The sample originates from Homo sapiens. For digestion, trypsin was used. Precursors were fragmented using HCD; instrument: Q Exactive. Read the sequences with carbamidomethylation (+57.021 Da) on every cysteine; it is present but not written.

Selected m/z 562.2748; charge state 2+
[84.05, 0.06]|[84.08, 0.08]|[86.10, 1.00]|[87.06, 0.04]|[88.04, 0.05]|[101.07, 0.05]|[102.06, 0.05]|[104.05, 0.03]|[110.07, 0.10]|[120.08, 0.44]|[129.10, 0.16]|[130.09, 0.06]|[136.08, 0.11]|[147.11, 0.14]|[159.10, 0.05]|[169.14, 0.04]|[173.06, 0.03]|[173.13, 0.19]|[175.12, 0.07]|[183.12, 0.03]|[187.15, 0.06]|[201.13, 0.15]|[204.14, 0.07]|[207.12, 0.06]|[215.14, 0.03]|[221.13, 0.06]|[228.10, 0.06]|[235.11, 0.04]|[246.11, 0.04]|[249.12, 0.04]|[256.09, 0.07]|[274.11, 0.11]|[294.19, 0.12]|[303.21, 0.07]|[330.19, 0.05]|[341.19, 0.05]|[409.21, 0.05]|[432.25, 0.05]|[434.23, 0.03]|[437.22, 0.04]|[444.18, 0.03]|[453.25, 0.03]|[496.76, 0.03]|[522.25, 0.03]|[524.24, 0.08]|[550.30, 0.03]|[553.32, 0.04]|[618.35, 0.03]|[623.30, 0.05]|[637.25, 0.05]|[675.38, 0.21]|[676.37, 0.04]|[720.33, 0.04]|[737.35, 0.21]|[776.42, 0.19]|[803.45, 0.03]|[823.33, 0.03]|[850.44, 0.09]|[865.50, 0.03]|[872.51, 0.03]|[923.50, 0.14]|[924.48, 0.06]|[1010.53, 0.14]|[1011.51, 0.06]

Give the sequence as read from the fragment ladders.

Precursor m/z 562.2748, charge 2+, neutral mass 1122.535 Da.

y ladder, starting at 19.018 for water plus a proton, read from the C-terminus:
y1 147.11: +128.09 = K
y2 294.19: +147.08 = F
y3 409.21: +115.02 = D
y4 524.24: +115.03 = D
y5 623.30: +99.06 = V
y6 737.35: +114.05 = N
y7 850.44: +113.09 = L/I
Between the last y ion and the whole peptide (MH+): 273.10 = possibly C(+57.02) + L/I, or S + W

Reading the b ions from the N-terminus, with a proton (1.007) as the start:
b2 173.06: +172.05 = possibly D + G
b3 274.11: +101.05 = T

So far the sequence reads [172.05]TLNVDDFK, with masses in place of the unread parts. L stands for leucine or isoleucine, which have the same mass.

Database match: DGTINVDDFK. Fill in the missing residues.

172.05 Da is DG, whose residues add up to 172.048.
The peptide's calculated mass is 1122.519 Da.

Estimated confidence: near certain
Peak assignments:
86.10 → imm L/I
120.08 → imm F
737.35 → y6
129.10 → y1-18
147.11 → y1
294.19 → y2
274.11 → b3
850.44 → y7
84.08 → imm K-17
524.24 → y4
256.09 → b3-18
187.15 → TI-28 internal
130.09 → y1-17
623.30 → y5
88.04 → a1
409.21 → y3
720.33 → y6-17
246.11 → a3
87.06 → imm N
173.06 → b2
215.14 → TI internal